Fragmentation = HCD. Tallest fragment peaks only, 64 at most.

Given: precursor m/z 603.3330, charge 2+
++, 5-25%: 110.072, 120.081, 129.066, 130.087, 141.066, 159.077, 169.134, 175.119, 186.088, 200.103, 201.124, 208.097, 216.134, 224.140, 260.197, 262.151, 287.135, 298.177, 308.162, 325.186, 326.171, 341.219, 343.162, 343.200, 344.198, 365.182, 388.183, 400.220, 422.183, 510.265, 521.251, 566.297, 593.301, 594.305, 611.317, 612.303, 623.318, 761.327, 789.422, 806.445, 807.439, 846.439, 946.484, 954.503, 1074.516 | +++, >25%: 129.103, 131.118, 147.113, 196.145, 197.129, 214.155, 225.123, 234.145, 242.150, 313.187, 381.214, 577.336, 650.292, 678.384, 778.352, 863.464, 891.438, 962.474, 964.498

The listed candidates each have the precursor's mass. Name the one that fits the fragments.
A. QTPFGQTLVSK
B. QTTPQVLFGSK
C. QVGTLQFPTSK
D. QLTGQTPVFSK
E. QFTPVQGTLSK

The peptide is QLTGQTPVFSK (D). Matched b and y ions by option: 2 for A, 2 for B, 2 for C, 10 for D and 2 for E.

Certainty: confident, 99%
Peak annotations: 242.150 [b2+]; 577.336 [y5+]; 214.155 [a2+]; 197.129 [int PV]; 381.214 [y3+]; 678.384 [y6+]; 234.145 [y2+]; 863.464 [y8+]; 225.123 [b2-NH3+]; 147.113 [y1+]; 129.103 [y1-H2O+]; 120.081 [imm(F)]; 326.171 [b3-NH3+]; 224.140 [b2-H2O+]; 807.439 [b8-H2O+]; 287.135 [int TGQ]; 130.087 [y1-NH3+]; 612.303 [b6-NH3+]; 169.134 [int PV-CO]; 611.317 [b6-H2O+]; 789.422 [y7-NH3+]; 954.503 [b9-H2O+]; 159.077 [int TG]; 846.439 [y8-NH3+]; 344.198 [int PVF]; 216.134 [y2-H2O+]; 298.177 [int TPV]; 806.445 [y7+]; 510.265 [b5-H2O+]; 325.186 [b3-H2O+]; 400.220 [b4+]; 388.183 [int TGQT]; 186.088 [int GQ]; 141.066 [int TG-H2O]; 343.200 [b3+]
Probable second peptide in the scan: LQALQEVC[+57.0215]SR (2+), giving 175.119 [y1+]; 262.151 [y2+]; 313.187 [b3+]; 422.183 [y3+]; 521.251 [y4+]; 650.292 [y5+]; 778.352 [y6+]; 891.438 [y7+]; 962.474 [y8+]